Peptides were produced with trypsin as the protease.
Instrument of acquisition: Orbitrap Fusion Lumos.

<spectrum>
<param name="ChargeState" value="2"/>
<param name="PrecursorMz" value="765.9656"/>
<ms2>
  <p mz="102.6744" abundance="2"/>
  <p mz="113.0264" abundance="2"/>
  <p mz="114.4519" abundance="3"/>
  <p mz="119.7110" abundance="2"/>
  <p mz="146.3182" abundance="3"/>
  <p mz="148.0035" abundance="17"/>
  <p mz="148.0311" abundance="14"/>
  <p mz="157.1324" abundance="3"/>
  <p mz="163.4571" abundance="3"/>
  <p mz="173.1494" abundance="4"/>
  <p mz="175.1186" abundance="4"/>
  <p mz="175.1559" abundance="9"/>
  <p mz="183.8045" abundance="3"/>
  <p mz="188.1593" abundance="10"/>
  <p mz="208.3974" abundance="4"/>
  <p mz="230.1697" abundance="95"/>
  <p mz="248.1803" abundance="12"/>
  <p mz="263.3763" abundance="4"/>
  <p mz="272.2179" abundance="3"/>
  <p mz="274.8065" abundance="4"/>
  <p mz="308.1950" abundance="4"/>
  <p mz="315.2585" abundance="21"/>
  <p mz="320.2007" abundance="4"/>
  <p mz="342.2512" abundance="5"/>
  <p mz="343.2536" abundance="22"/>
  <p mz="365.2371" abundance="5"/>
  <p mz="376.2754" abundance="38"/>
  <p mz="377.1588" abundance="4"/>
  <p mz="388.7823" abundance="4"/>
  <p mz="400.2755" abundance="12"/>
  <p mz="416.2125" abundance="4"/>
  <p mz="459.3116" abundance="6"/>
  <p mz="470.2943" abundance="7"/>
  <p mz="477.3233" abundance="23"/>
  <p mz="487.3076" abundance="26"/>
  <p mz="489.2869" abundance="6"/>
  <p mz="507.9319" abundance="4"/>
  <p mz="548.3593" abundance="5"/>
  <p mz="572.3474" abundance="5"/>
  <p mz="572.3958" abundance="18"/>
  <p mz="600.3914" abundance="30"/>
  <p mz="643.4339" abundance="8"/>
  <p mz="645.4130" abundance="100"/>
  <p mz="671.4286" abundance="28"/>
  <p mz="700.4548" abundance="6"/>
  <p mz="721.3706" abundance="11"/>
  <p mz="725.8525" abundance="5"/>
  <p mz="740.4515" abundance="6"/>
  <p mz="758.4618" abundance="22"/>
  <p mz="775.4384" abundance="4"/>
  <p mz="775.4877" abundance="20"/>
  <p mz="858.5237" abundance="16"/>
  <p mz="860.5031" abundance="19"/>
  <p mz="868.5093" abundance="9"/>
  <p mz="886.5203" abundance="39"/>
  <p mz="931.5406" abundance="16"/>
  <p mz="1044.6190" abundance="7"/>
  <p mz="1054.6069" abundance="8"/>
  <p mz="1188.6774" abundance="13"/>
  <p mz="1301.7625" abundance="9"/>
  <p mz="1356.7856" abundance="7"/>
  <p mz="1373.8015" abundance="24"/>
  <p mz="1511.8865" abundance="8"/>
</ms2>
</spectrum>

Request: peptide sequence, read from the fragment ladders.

Precursor record: m/z 765.9656 | charge 2+ | neutral mass 1529.917 Da.

y series, C-terminal end first, starting from the mass of water plus a proton (19.018):
y1 376.2754: +357.2576 = K(+229.16)
y2 477.3233: +101.0479 = T
y3 548.3593: +71.0360 = A
y4 645.4130: +97.0537 = P
y6 860.5031: +215.0901 = a gap (could be N + T, or Q + S, in either order)
y7 931.5406: +71.0375 = A
y8 1044.6190: +113.0784 = L/I
y10 1188.6774: +144.0584 = a gap (could be G + S, in either order)
Subtracting the last y ion from MH+: 342.25 = L/I with the terminal +229.16

Reading the b ions from the N-terminus, with a proton (1.007) as the start:
b1 343.2536: +342.2463 = L/I with the terminal +229.16
b2 400.2755: +57.0219 = G
b3 487.3076: +87.0321 = S
b4 600.3914: +113.0838 = L/I
b5 671.4286: +71.0372 = A
b6 758.4618: +87.0332 = S
b7 886.5203: +128.0585 = Q
b9 1054.6069: +168.0866 = a gap (could be A + P, in either order)
MH+ less water exceeds the last b ion by 458.31, corresponding to a gap (could be K(+229.16) + T, in either order)

The spectrum matches [TMT6plex]-LGSLASQPATK[TMT6plex], whose calculated mass is 1529.918 Da. Note that the steps do not separate L from I.

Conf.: near certain, 99%
Fragment ions: intact tag at 230.1697, a(1) at 315.2585, b(1) at 343.2536, y(1) at 376.2754, b(2) at 400.2755, a(3) at 459.3116, y(2) at 477.3233, b(3) at 487.3076, y(3) at 548.3593, a(4) at 572.3958, b(4) at 600.3914, a(5) at 643.4339, y(4) at 645.4130, b(5) at 671.4286, b(6)-H2O at 740.4515, b(6) at 758.4618, a(7) at 858.5237, y(6) at 860.5031, b(7)-H2O at 868.5093, b(7) at 886.5203, y(7) at 931.5406, y(8) at 1044.6190, b(9) at 1054.6069, y(10) at 1188.6774